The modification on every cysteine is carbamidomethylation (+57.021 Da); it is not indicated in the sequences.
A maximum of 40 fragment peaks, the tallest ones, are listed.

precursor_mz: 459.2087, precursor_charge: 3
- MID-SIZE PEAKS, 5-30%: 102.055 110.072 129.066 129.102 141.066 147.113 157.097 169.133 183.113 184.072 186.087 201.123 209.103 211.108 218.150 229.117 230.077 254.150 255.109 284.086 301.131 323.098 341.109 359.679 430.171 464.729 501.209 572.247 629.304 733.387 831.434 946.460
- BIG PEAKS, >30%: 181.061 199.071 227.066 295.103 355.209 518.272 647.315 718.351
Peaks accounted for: y(1) at 147.113, y(2) at 218.150, y(3) at 355.209, y(4) at 518.272, y(5) at 647.315, y(6) at 718.351, y(6)++ at 359.679, y(7) at 831.434, y(8) at 946.460, y(1)-H2O at 129.102, y(2)-NH3 at 201.123, y(5)-H2O at 629.304, y(8)-H2O++ at 464.729, b(2)-H2O at 227.066, b(3)-H2O at 284.086, b(4)-H2O at 341.109, a(1) at 102.055, internal GA at 129.066, internal GGA at 186.087, internal HA at 209.103, internal S[+27.9949]L-H2O at 211.108, internal S[+27.9949]L at 229.117, internal DGG at 230.077, internal YH at 301.131, internal EYH at 430.171, internal AEYH at 501.209, imm. H at 110.072
Peptide: EDGGAS[+27.9949]LAEYHAK
Confidence: 90%
Modifications: formylation on S6
Elemental formula: C58H86N16O23
Calculated monoisotopic mass: 1374.6052 Da
Precursor error: -0.7 ppm
Explained intensity: 71%
Precursor neutral mass: 1374.604 Da
Order not fixed by the main ion series: E1-A5

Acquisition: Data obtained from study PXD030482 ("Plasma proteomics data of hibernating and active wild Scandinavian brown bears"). The sample under study is from Ursus arctos arctos. Plasma proteomics of wild subadult Scandinavian brown bears sampled during hibernation (winter) and in the active state (summer). Paired winter and summer samples from the same bears allow identification of proteins linked to hibernation physiology. Sample conditions: material: blood plasma (EDTA); extract: 50K MWCO filter permeate. Peptides were produced with trypsin as the protease. Acquisition: HCD on Q Exactive HF.